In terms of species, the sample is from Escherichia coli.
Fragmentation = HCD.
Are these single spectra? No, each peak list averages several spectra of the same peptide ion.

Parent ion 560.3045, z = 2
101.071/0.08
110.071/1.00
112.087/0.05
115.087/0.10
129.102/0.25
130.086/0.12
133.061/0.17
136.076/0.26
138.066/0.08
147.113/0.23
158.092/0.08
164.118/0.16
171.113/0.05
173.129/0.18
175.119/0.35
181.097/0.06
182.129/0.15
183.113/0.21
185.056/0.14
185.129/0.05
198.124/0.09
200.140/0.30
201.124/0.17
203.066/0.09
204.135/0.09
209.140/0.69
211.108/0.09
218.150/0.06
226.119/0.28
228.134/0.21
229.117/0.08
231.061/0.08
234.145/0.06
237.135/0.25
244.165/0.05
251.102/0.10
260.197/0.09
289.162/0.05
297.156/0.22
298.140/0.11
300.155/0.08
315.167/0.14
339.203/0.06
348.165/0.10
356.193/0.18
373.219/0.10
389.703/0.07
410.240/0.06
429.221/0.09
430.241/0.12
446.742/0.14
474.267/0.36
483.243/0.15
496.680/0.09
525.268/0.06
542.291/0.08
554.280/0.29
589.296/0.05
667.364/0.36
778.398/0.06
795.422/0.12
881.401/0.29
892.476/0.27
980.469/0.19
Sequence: INPQLAGHGGR (very strong, 99%)
Mods: none | Monoisotopic mass: 1118.5945 Da | Bonds covered: 7 of 10 | From protein: Fe/S biogenesis protein NfuA (nfuA, P63020)
Interpreted peaks:
Imm-Q 101.07
Imm-H 110.07
Imm-R-17 112.09
y1-17 158.09
y1 175.12
a2 200.14
b2-17 211.11
b2 228.13
y3 289.16
internal-PQL 339.20
y8-17(2+) 389.70
internal-PQLA 410.24
y9(2+) 446.74
y5 483.24
y6 554.28
y7 667.36
y8-17 778.40
y8 795.42
y9 892.48